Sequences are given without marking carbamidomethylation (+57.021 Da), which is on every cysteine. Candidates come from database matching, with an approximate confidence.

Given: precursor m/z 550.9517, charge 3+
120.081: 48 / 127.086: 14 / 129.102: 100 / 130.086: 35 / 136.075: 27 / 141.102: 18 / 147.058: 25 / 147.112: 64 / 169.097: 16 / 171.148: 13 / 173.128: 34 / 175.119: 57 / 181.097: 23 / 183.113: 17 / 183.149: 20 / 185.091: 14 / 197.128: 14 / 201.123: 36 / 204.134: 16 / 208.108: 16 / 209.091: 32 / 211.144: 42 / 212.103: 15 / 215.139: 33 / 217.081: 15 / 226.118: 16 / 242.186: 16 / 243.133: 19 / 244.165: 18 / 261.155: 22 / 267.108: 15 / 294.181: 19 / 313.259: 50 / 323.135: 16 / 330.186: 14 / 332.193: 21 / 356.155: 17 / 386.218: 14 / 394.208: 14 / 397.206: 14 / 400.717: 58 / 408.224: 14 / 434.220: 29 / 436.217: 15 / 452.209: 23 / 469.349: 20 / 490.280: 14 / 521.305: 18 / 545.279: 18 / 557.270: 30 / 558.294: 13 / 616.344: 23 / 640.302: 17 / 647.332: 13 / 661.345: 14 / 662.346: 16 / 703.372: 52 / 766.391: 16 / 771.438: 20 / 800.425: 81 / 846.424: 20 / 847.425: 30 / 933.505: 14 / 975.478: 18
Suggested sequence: QPITVHEGQNICVR
Reliability: fairly confident, 90%
Next best: nothing close
Mods: only the fixed ones; Chemical formula: C69H115N23O22S; Monoisotopic mass: 1649.8308 Da; Precursor mass error: +1.5 ppm; Explained intensity: 15%; From protein: Protein arginine N-methyltransferase 5 (Prmt5, Q8CIG8); Protein positions: 588-601; Protein's organism: Mus musculus; Precursor neutral mass: 1649.833 Da; Residues the ladder does not order: Q1-P2, I3-E7, G8-Q9, N10-I11, C12-V13
Peak labels: 175.119 [y1], 434.220 [y3], 661.345 [y5], 846.424 [y7], 226.118 [b2], 208.108 [b2-H2O], 209.091 [b2-NH3], 521.305 [b5-H2O], 394.208 [b7-H2O 2+], 545.279 [parent-NH3 3+]

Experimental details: Source organism: Mus musculus. Conditions of this sample: strain: Pkd1 flox/flox; Pax8rtTA; TetOCre; material: primary kidney cell culture; extract: anti-Anks3 immunoprecipitate, 75 kDa gel band. The digest was prepared with trypsin. Instrument = Q Exactive Plus.